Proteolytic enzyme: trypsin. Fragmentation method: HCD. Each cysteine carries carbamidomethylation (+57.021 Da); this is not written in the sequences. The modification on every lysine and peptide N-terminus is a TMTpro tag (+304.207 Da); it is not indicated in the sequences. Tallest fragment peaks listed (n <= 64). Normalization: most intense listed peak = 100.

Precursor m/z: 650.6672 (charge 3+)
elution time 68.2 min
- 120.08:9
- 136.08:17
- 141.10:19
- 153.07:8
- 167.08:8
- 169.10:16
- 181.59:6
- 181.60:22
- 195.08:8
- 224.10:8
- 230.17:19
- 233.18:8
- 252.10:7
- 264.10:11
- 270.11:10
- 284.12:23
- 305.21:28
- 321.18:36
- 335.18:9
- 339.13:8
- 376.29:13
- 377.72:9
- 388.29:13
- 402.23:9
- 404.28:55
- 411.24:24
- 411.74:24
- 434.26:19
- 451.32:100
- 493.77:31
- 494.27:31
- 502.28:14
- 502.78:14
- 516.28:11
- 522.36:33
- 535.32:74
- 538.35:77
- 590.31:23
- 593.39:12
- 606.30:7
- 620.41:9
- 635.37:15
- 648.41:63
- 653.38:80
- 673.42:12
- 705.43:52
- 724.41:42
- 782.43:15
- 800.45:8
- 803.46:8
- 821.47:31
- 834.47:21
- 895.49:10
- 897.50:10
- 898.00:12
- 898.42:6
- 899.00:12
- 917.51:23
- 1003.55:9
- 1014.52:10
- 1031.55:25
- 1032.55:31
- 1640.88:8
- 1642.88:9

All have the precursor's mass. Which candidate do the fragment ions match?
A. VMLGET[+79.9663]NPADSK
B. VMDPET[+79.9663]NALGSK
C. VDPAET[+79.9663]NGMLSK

VMLGET[+79.9663]NPADSK, option A.

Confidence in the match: 99%
Assigned peaks: y1 at 451.32 | y2 at 538.35 | y3 at 653.38 | y4 at 724.41 | y5 at 821.47 | y5(2+) at 411.24 | b1 at 404.28 | b2 at 535.32 | b3 at 648.41 | b4 at 705.43 | b5 at 834.47 | y3-18 at 635.37 | y5-18 at 803.46 | y5-18(2+) at 402.23 | b6-98 at 917.51 | b7-98 at 1031.55 | a1 at 376.29 | a3 at 620.41 | PA-28 internal at 141.10 | PA internal at 169.10 | PAD internal at 284.12 | cleaved tag at 305.21 | y5(2+)+i at 411.74 | b7-98+i at 1032.55